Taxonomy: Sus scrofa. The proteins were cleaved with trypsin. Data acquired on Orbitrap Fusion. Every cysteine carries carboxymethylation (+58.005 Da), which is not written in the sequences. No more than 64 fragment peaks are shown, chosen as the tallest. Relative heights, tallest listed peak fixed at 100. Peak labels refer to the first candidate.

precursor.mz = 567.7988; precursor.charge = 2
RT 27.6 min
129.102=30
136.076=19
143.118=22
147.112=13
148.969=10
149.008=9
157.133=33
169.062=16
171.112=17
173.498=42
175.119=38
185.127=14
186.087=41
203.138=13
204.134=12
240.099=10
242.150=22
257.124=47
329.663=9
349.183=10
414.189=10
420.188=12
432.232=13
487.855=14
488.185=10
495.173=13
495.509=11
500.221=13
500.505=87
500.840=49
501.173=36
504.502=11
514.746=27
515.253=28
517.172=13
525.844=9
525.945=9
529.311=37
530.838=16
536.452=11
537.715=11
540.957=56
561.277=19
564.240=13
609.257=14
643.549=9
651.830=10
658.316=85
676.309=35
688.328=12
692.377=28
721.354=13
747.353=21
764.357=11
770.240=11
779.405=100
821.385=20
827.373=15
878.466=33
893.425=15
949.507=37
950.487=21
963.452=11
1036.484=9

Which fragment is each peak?
175.119 (y1 +R), 529.311 (y5), 692.377 (y6 +Y), 779.405 (y7 +S), 878.466 (y8 +V), 949.507 (y9 +A), 186.087 (b2 +GQ), 257.124 (b3 +A), 169.062 (b2-NH3), 240.099 (b3-NH3), 136.076 (imm Y)

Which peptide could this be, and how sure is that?
#1 GQAVSYPASVR (99%)

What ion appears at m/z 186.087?
The peak at m/z 186.087 belongs to b2, i.e. the first 2 residues (GQ), charge 1+.

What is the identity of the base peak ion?
m/z 779.405 corresponds to y7, i.e. the last 7 residues (SYPASVR), charge 1+.